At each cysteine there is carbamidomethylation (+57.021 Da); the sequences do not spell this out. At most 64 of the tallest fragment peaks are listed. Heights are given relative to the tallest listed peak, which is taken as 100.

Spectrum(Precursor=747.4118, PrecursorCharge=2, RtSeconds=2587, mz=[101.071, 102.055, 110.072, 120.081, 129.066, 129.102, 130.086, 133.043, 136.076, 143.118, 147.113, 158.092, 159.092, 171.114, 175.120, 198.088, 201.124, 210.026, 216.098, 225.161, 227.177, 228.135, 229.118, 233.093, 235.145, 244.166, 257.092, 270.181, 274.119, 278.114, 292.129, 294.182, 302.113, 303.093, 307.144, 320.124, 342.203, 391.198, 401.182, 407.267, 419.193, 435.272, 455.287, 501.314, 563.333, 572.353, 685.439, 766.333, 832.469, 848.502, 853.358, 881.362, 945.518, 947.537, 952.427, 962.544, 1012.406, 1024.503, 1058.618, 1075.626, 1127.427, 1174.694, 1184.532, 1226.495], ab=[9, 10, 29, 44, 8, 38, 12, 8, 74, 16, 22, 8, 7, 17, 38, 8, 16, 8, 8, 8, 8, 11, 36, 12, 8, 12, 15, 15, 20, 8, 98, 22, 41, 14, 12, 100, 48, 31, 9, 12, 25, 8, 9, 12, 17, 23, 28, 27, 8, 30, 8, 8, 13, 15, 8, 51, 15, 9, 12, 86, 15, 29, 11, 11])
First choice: [Acetyl]-NYVLNYLATRPK
P(correct): 0.99
Runners-up: none
PTMs: acetylation on the N-terminus
Elemental formula: C69H108N18O19
Calculated monoisotopic mass: 1492.8038 Da
Mass error: +3.5 ppm
Share of listed intensity explained: 54%
Bonds covered: 9 of 11
Species: Homo sapiens
Interpreted peaks: a1+ = 129.066, y1-H2O+ = 129.102, y1-NH3+ = 130.086, imm(Y) = 136.076, y1+ = 147.113, int. LN = 228.135, y2+ = 244.166, int. NY = 278.114, a2+ = 292.129, b2-H2O+ = 302.113, b2+ = 320.124, a3+ = 391.198, b3-H2O+ = 401.182, b3+ = 419.193, y4+ = 501.314, y5+ = 572.353, y6+ = 685.439, y7+ = 848.502, y8-NH3+ = 945.518, y8+ = 962.544, y9+ = 1075.626, y10+ = 1174.694

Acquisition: Species of origin: Homo sapiens. Sample conditions: material: ejaculated spermatozoa. The enzyme used for digestion was trypsin. Fragmentation | HCD.